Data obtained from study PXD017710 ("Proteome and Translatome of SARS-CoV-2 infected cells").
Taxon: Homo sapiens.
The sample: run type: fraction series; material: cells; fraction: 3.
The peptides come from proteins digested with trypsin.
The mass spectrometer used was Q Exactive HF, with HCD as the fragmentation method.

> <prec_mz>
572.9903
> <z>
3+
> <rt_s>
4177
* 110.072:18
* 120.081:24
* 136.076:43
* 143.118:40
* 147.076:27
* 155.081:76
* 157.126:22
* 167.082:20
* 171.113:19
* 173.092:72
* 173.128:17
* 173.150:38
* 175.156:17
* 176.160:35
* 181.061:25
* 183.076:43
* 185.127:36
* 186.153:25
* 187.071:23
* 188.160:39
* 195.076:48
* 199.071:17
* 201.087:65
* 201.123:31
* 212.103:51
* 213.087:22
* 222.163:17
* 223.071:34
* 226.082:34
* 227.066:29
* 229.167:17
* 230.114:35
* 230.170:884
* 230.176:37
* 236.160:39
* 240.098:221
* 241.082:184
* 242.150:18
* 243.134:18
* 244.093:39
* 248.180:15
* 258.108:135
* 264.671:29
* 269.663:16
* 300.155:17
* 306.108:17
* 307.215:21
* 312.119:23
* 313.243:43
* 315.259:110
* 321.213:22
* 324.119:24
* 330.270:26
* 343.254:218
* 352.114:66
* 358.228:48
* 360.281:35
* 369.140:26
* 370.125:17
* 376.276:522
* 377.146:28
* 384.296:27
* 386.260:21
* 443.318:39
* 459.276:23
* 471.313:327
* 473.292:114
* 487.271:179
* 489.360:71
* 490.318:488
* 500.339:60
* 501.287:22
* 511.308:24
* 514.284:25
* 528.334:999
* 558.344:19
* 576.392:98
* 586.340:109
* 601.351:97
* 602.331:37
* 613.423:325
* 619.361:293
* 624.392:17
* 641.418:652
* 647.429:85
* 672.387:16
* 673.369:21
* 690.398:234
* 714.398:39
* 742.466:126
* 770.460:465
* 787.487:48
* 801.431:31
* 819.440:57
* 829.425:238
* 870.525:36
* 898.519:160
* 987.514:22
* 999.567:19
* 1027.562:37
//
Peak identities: {"y1": 376.276, "y2": 490.318, "y3": 619.361, "y4": 690.398, "y5": 819.440, "b1": 343.254, "b2": 471.313, "b3": 528.334, "b4": 641.418, "b5": 770.460, "b6": 898.519, "b7": 1027.562, "y2-NH3": 473.292, "y3-H2O": 601.351, "y3-NH3": 602.331, "y4-H2O": 672.387, "y4-NH3": 673.369, "y5-H2O": 801.431, "b3-NH3": 511.308, "b4-NH3": 624.392, "a1": 315.259, "a2": 443.318, "a3": 500.339, "a4": 613.423, "a5": 742.466, "a6": 870.525, "a7": 999.567, "internal GL-CO": 143.118, "internal GL": 171.113, "internal EA-CO": 173.092, "internal EA-H2O": 183.076, "internal EA": 201.087, "internal EN-H2O": 226.082, "internal EQ-CO": 230.114, "internal EQ-H2O": 240.098, "internal LE": 243.134, "internal EN": 244.093, "internal EQ": 258.108, "internal GLE": 300.155, "intact tag": 230.170}
Shortlist:
* (+229.16)-LQGLEQEAENK(+229.16) [99%]
Modifications: a TMT 6/10/11-plex tag on the N-terminus and a TMT 6/10/11-plex tag on K11
Chemical formula: C68[13C]8H127N17[15N]2O25
Calculated mass: 1715.9460 Da
Precursor mass error: +1.8 ppm
Matched intensity: 74%
Backbone bonds with an ion: 10 of 10
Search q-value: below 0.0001
Neutral mass: 1715.949 Da